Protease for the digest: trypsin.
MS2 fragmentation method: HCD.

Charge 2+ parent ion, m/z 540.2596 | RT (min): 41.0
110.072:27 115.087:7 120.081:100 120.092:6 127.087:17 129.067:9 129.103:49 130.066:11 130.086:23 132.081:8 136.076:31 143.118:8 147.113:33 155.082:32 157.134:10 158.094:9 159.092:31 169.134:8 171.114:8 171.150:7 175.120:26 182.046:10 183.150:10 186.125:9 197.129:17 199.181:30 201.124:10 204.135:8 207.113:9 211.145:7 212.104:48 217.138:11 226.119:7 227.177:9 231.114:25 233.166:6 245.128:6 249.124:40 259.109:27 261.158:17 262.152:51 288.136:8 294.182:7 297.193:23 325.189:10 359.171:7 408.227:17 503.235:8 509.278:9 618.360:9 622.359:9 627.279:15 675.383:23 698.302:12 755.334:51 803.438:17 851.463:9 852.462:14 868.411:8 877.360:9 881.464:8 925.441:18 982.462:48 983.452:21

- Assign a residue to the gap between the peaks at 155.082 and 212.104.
  The gap is 57.022, which matches glycine (G), residue mass 57.021.

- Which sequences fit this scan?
  PGGLGAYSDSR
How sure: 99%
Close rivals: none close

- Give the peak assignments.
  a2: 127.087
Y immonium: 136.076
b2: 155.082
y1-NH3: 158.094
y1: 175.120
b3: 212.104
y2-NH3: 245.128
y2: 262.152
a4: 297.193
b4: 325.189
y3-H2O: 359.171
y5: 627.279
y7: 755.334
y8: 868.411
y9: 925.441
y10: 982.462